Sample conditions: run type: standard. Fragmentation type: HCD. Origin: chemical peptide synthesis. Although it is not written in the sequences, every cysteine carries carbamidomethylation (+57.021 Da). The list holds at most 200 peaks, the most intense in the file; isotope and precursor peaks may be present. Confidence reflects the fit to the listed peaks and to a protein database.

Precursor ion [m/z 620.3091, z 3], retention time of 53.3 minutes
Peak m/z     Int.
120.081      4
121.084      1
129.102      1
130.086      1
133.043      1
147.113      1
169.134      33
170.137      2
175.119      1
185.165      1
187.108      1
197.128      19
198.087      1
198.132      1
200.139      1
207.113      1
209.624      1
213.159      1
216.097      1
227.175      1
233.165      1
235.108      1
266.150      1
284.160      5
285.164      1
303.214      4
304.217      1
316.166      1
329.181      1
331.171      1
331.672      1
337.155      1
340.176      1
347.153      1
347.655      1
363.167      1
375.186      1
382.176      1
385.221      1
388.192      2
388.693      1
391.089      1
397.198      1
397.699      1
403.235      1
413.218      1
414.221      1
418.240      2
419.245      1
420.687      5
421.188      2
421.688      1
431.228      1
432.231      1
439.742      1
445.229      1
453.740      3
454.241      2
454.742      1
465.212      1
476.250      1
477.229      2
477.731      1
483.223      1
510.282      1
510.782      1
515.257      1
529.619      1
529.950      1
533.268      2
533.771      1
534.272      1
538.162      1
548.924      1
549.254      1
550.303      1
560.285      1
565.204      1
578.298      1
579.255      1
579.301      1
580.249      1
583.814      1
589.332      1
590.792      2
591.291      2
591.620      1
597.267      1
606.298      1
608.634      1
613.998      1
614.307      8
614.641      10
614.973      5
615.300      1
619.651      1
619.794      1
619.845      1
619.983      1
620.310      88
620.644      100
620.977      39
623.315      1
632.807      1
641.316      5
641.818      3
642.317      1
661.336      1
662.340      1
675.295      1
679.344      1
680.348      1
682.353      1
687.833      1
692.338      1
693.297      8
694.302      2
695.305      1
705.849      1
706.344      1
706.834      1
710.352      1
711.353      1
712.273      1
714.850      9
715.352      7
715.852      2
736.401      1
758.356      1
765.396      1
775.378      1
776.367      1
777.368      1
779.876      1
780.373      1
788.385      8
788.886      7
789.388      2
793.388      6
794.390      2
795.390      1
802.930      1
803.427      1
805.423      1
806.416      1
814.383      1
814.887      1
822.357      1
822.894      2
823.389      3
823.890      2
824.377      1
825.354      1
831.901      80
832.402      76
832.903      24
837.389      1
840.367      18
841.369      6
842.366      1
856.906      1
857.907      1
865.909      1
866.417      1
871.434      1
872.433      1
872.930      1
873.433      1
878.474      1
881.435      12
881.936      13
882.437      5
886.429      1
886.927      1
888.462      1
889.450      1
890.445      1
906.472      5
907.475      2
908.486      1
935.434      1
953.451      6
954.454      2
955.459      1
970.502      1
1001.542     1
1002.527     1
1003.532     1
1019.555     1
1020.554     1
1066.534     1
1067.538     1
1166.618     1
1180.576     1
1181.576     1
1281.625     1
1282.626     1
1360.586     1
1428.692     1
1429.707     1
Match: PVSFFTNLLFCDDRK
Posterior probability: 99%
Elemental formula: C85H127N21O24S; Theoretical neutral mass: 1857.9084 Da; Precursor error: -1.6 ppm; Intensity explained: 95%; Bond coverage: 14 of 14
Assigned peaks: 147.113: y1, 303.214: y2, 418.240: y3, 209.624: y3^2, 533.268: y4, 693.297: y5, 347.153: y5^2, 840.367: y6, 420.687: y6^2, 953.451: y7, 477.229: y7^2, 1066.534: y8, 1180.576: y9, 590.792: y9^2, 1281.625: y10, 641.316: y10^2, 1428.692: y11, 714.850: y11^2, 788.385: y12^2, 831.901: y13^2, 881.435: y14^2, 197.128: b2, 284.160: b3, 431.228: b4, 578.298: b5, 679.344: b6, 793.388: b7, 906.472: b8, 1019.555: b9, 1166.618: b10, 856.906: b14^2, 129.102: y1-18, 130.086: y1-17, 515.257: y4-18, 822.357: y6-18, 935.434: y7-18, 632.807: y10-17^2, 705.849: y11-18^2, 779.876: y12-17^2, 822.894: y13-18^2, 823.389: y13-17^2, 872.433: y14-18^2, 266.150: b3-18, 413.218: b4-18, 560.285: b5-18, 661.336: b6-18, 775.378: b7-18, 776.367: b7-17, 888.462: b8-18, 889.450: b8-17, 1001.542: b9-18, 1002.527: b9-17, 169.134: a2, 403.235: a4, 550.303: a5, 765.396: a7, 878.474: a8, 614.307: prec-18^3, 614.641: prec-17^3, 620.310: prec^3, 187.108: VS internal, 198.087: TN-18 internal, 207.113: SF-28 internal, 216.097: TN internal, 227.175: LL internal, 235.108: SF internal, 329.181: TNL internal, 363.167: FTN internal, 382.176: SFF internal, 391.089: CDD internal, 421.188: LFC internal, 476.250: FTNL internal, 483.223: SFFT internal, 534.272: LLFC internal, 538.162: FCDD internal, 120.081: imm(F), 133.043: imm(C(cam)), 121.084: imm(F)+i, 170.137: a2+i, 198.132: b2+i, 285.164: b3+i, 304.217: y2+i, 347.655: y5^2+i, 414.221: b4-18+i, 419.245: y3+i, 432.231: b4+i, 477.731: y7^2+i, 579.301: b5+i, 591.291: y9^2+i, 614.973: prec-17^3+i, 620.644: prec^3+i, 620.977: prec^3+2i, 641.818: y10^2+i, 642.317: y10^2+2i, 662.340: b6-18+i, 680.348: b6+i, 694.302: y5+i, 695.305: y5+2i, 706.344: y11-18^2+i, 715.352: y11^2+i, 715.852: y11^2+2i, 777.368: b7-17+i, 780.373: y12-17^2+i, 788.886: y12^2+i, 789.388: y12^2+2i, 794.390: b7+i, 795.390: b7+2i, 823.890: y13-17^2+i, 832.402: y13^2+i, 832.903: y13^2+2i, 841.369: y6+i, 842.366: y6+2i, 872.930: y14-18^2+i, 873.433: y14-18^2+2i, 881.936: y14^2+i, 882.437: y14^2+2i, 907.475: b8+i, 908.486: b8+2i, 954.454: y7+i, 955.459: y7+2i, 1003.532: b9-17+i, 1020.554: b9+i, 1067.538: y8+i, 1181.576: y9+i, 1282.626: y10+i, 1429.707: y11+i